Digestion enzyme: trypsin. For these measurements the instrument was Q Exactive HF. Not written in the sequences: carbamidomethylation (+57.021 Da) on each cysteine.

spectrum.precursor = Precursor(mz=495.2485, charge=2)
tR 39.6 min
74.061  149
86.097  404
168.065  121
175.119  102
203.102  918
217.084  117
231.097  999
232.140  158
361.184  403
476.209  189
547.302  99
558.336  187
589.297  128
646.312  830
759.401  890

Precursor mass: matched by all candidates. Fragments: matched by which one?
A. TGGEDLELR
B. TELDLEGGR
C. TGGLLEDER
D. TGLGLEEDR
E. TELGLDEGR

TELGLDEGR (E). Count the b and y ions that match: 1 for A, 5 for B, 1 for C, 1 for D and 8 for E.

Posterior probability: 99%
Peak annotations: a1 74.061, imm(L/I) 86.097, y1 175.119, a2 203.102, b2 231.097, y2 232.140, y3 361.184, y4 476.209, y5 589.297, y6 646.312, y7 759.401